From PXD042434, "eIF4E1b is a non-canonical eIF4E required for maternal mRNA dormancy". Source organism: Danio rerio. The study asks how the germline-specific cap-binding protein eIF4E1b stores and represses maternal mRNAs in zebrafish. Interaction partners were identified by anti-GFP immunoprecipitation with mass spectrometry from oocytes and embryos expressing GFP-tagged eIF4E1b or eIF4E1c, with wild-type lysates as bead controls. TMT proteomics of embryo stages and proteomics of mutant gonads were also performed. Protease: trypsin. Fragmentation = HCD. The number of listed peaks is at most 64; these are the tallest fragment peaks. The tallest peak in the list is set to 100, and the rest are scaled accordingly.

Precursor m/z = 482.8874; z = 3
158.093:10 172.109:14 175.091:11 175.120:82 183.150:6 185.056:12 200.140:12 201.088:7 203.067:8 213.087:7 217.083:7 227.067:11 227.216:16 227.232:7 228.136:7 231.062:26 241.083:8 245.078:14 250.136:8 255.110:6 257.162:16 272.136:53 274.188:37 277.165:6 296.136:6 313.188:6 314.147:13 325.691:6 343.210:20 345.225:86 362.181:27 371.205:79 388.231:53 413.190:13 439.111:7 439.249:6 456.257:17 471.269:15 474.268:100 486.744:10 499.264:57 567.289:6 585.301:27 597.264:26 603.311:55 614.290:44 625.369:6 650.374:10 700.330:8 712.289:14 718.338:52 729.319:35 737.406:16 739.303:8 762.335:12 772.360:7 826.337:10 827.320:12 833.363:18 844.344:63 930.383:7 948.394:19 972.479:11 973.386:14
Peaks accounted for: y1 = 175.120, y2 = 274.188, y3 = 345.225, y4 = 474.268, y5 = 603.311, y6 = 718.338, y7 = 833.363, y8 = 948.394, b2 = 272.136, b3 = 371.205, b4 = 499.264, b4^2 = 250.136, b5 = 614.290, b6 = 729.319, b7 = 844.344, b8 = 973.386, y1-NH3 = 158.093, y2-NH3 = 257.162, y4-H2O = 456.257, y5-H2O = 585.301, y6-H2O = 700.330, y8-H2O = 930.383, b2-NH3 = 255.110, b5-NH3 = 597.264, b6-NH3 = 712.289, b7-H2O = 826.337, b7-NH3 = 827.320, a3 = 343.210, a4 = 471.269, internal VQ-CO = 200.140, internal EA = 201.088, internal DD-CO = 203.067, internal DE-CO = 217.083, internal DE-H2O = 227.067, internal VQ = 228.136, internal DD = 231.062, internal DE = 245.078
Best match: RDVQDDDEEAVR, very high
Modified residues: none
Elemental formula: C56H91N19O26
Bond coverage: 10 of 11
Protein match: 26S proteasome non-ATPase regulatory subunit 11A (psmd11a, F6P3G4)
Protein positions: 32-43
Organism: Danio rerio
Precursor neutral mass: 1445.640 Da
Order not fixed by the main ion series: R1-D2